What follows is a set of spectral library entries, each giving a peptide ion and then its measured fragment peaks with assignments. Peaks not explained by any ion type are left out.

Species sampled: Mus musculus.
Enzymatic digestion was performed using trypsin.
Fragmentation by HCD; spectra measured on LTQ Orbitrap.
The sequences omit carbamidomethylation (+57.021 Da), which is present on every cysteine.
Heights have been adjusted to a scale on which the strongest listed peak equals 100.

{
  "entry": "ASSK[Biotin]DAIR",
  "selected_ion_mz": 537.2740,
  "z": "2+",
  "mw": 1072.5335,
  "mzs": [131.0817,158.0924,159.0765,175.1190,228.0979,271.1768,288.2029,359.2399,414.7233,424.2013,442.2120,449.2341,456.2564,457.2407,458.2393,470.2065,474.2669,492.7502,501.7552,511.2327,528.2682,529.2429,539.2280,541.2445,557.2380,628.2756,644.2695,697.2979,715.3060,828.4400,897.4638,898.4516,915.4709,1002.5022],
  "intensities": [20,4,16,61,5,3,25,61,34,10,6,11,3,3,43,6,100,9,26,4,9,3,4,4,8,3,3,3,4,42,4,3,69,17],
  "ion": ["a2","y1-NH3","b2","y1","b3-H2O","y2-NH3","y2","y3","y5²⁺","internal SK[Biotin]-H2O","internal SK[Biotin]","y6-H2O²⁺","y4-H2O","y4-NH3","y6²⁺","internal K[Biotin]D","y4","y7-H2O²⁺","y7²⁺","internal SSK[Biotin]-H2O","p-H2O²⁺","internal SSK[Biotin]","internal SK[Biotin]D-H2O","internal K[Biotin]DA","internal SK[Biotin]D","internal SK[Biotin]DA","internal SSK[Biotin]D","b5-H2O","b5","y5","y6-H2O","y6-NH3","y6","y7"]
}
How sure: probable, 90%

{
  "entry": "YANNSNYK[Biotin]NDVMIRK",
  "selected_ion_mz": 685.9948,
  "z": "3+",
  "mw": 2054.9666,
  "mzs": [129.1023,136.0758,147.1129,184.0716,186.0870,202.0822,207.1128,229.0924,235.1075,303.2139,416.2981,469.2219,547.3387,615.3285,632.2828,646.4069,696.8571,697.3644,761.4329,858.4495,875.4750,1229.6437,1230.6531,1392.7019,1393.7012],
  "intensities": [15,100,3,3,4,4,29,5,10,9,5,2,15,5,4,12,3,5,9,4,20,7,7,4,5],
  "ion": ["y1-H2O","imm Y","y1","internal NS-H2O","internal AN","internal NS","a2","internal NN","b2","y2","y3","internal K[Biotin]N","y4","y8²⁺","internal NYK[Biotin]","y5","y9²⁺","y9²⁺+i","y6","y7-NH3","y7","y8","y8+i","y9","y9+i"]
}
How sure: probable, 90%

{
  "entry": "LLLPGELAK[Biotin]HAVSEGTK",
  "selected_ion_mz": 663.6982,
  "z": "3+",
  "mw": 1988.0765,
  "mzs": [110.0714,127.0868,129.1024,130.0863,147.1128,155.0816,187.1076,199.1804,227.1752,248.1607,284.1237,305.1816,340.2582,397.2080,426.2161,434.2249,468.2448,521.2558,550.6149,588.3105,591.8006,620.3251,627.3201,683.8603,691.3616,739.3779,748.3790,776.8925,810.4119,816.4127,822.4171,825.4186,828.4206,881.9613,1182.5947,1253.6273,1366.7228],
  "intensities": [4,5,12,5,11,11,5,81,83,5,18,18,6,12,4,7,4,26,39,4,6,13,6,11,23,4,7,29,4,12,10,100,26,11,12,11,4],
  "ion": ["imm H","internal PG-CO","y1-H2O","y1-NH3","y1","internal PG","internal VS","a2","b2","y2","internal PGE","y3","b3","internal LPGE","internal AK[Biotin]","y4","internal PGELA","y5","y14³⁺","y15³⁺","y9²⁺","y6","y10²⁺","y11²⁺","y7","y12-H2O²⁺","y12²⁺","y13²⁺","y8-H2O","y14-H2O²⁺","internal PGELAK[Biotin]","y14²⁺","y8","y15²⁺","y9","y10","y11"]
}
How sure: probable, 90%

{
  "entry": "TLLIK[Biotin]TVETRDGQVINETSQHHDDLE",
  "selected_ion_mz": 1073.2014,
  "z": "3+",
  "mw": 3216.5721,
  "mzs": [110.0715,187.1441,215.1391,253.0928,275.1250,328.2231,368.1197,468.2616,481.2055,505.1796,551.3010,569.3099,581.3477,628.2565,765.3157,980.3988,1047.4745,1063.4532,1081.4600,1161.5297,1203.0475,1203.5529,1212.0557,1324.5304,1380.6403,1389.1416,1437.6274,1445.6820,1502.2120,1721.7649],
  "intensities": [21,97,100,10,8,47,13,9,8,7,5,6,11,47,31,8,7,8,13,10,5,11,22,14,12,20,13,9,7,6],
  "ion": ["imm H","a2","b2","internal HD","internal HH","b3","internal HDD","internal IK[Biotin]","internal HDDL","internal HHDD","internal IK[Biotin]T-H2O","internal IK[Biotin]T","internal LIK[Biotin]","y5","y6","y8","y18²⁺","y9-H2O","y9","y20²⁺","y21-H2O²⁺","y21-NH3²⁺","y21²⁺","y11","y22-NH3²⁺","y22²⁺","y12","y23²⁺","y24²⁺","y15"]
}
How sure: probable, 90%

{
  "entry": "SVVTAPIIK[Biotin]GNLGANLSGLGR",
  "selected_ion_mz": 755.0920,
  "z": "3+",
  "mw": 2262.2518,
  "mzs": [159.1128,173.1286,175.1187,183.1126,183.1491,187.1076,201.1232,211.1440,232.1402,270.1448,282.1815,286.1763,324.2281,369.2131,383.2288,387.2224,402.2448,412.2017,440.2506,468.2642,489.2778,526.2424,602.3635,639.3239,678.3990,716.4048,741.8971,787.4413,798.4397,844.4628,849.4669,894.9968,903.5076,904.0070,957.5460,1071.5870,1111.5887,1128.6112,1482.7844,1483.7864,1595.8666,1596.8627],
  "intensities": [82,8,12,23,32,79,23,37,19,8,10,19,9,33,8,14,21,8,22,8,43,16,15,12,18,33,10,21,7,100,8,9,15,24,34,18,17,93,29,31,11,13],
  "ion": ["a2","internal VT-CO","y1","internal VT-H2O","internal PI-CO","b2","internal VT","internal PI","y2","internal TAP","internal API","b3","internal PII","b4-H2O","internal TAPI","b4","y4","internal K[Biotin]G","b5-H2O","internal IK[Biotin]","y5","internal K[Biotin]GN","y6","internal IK[Biotin]GN","internal PIIK[Biotin]","y7","y13²⁺","y8","y14²⁺","y9","internal PIIK[Biotin]GN","y16-NH3²⁺","y16²⁺","y16²⁺+i","y10","y11","y12-NH3","y12","y13","y13+i","y14","y14+i"]
}
How sure: probable, 90%